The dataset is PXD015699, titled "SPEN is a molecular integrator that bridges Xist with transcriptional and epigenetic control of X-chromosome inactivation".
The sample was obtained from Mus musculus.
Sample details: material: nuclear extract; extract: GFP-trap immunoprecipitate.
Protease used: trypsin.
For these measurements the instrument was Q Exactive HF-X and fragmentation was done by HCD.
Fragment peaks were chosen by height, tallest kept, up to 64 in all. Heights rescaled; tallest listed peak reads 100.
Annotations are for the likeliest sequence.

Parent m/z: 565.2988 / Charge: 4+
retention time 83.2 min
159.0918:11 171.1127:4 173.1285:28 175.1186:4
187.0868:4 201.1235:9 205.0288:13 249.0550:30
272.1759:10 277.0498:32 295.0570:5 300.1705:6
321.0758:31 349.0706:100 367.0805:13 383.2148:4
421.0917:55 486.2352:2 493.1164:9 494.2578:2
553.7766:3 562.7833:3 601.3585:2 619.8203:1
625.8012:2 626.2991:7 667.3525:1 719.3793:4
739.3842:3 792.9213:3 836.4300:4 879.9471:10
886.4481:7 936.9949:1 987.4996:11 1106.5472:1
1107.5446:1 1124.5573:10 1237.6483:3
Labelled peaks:
175.1186,y1
383.2148,y3
626.2991,y5
739.3842,y6
886.4481,y7
987.4996,y8
494.2578,y8++
1124.5573,y9
562.7833,y9++
1237.6483,y10
719.3793,y12++
792.9213,y13++
836.4300,y14++
879.9471,y15++
300.1705,b2
1106.5472,y9-H2O
553.7766,y9-H2O++
667.3525,y11-NH3++
272.1759,a2
159.0918,imm W
1107.5446,y9-H2O 13C
Sequence: IWSLSSFSLLHTFINEHAR
Confidence: 99%
Mass error: +0.8 ppm
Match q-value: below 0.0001
Taxon: Mus musculus
Residues whose order the peaks leave open: I1-W2, S3-L4, S8-L9, N15-E16, H17-A18